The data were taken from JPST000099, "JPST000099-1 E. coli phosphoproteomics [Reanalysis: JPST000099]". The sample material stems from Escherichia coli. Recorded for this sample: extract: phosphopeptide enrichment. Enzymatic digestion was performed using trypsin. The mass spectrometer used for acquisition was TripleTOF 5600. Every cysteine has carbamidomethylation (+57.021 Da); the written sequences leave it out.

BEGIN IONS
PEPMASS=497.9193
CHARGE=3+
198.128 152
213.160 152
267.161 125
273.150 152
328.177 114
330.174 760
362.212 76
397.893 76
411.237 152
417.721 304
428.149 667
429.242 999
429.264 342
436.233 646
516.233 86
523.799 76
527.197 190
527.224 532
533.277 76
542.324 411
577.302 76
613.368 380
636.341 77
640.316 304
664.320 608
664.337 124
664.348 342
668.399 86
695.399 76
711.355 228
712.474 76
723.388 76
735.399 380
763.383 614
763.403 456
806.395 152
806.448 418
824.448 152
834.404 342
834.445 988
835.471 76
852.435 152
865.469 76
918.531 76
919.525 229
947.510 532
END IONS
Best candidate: EPARPMVAIVGGS(ph)K
Probability correct: 90%
Also possible: none
Formula: C61H107N18O21PS; Matched intensity: 65%; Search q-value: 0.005; Protein's organism: Escherichia coli
Annotated peaks: 428.149: y4 | 527.224: y5 | 640.316: y6 | 711.355: y7 | 852.435: b8 | 330.174: y4-H3PO4 | 429.242: y5-H3PO4 | 542.324: y6-H3PO4 | 613.368: y7-H3PO4 | 436.233: b4-H2O | 533.277: b5-H2O | 664.320: b6-H2O | 763.383: b7-H2O | 834.445: b8-H2O | 417.721: b8-H2O^2+ | 947.510: b9-H2O | 523.799: b10-H2O^2+ | 824.448: a8 | 213.160: int. IV